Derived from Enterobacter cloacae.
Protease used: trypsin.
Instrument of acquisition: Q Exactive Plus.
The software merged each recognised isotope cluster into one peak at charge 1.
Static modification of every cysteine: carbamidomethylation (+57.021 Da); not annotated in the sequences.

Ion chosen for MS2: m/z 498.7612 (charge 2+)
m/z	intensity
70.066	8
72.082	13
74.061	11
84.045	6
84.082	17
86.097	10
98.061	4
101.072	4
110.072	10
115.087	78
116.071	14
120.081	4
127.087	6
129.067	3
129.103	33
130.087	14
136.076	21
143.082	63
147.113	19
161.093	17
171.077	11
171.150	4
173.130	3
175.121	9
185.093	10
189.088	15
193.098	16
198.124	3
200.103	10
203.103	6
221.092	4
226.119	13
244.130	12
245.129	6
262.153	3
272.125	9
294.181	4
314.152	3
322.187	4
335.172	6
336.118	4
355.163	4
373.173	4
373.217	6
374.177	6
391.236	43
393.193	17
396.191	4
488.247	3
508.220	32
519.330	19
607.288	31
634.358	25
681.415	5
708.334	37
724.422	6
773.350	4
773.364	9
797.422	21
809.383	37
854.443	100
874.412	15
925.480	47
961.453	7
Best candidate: AAGYDKPFK
Probability: 99%
Lower-ranked matches: n/a
Modified residues: none; Monoisotopic mass: 995.5076 Da; Matched intensity: 58%; Backbone bonds with an ion: 8 of 8; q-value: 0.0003; Order not fixed by the main ion series: none
What each peak is:
ion	m/z
y1	147.113
y2	294.181
y3	391.236
y4	519.330
y5	634.358
y6	797.422
y7	854.443
y8	925.480
b2	143.082
b3	200.103
y1-H2O	129.103
y1-NH3	130.087
a2	115.087
AG-CO internal	101.072
AG internal	129.067
GY-CO internal	193.098
GY internal	221.092
DK internal	244.130
PF internal	245.129
GYD internal	336.118
Imm-P	70.066
Imm-K-NH3	84.082
Imm-F	120.081
Imm-Y	136.076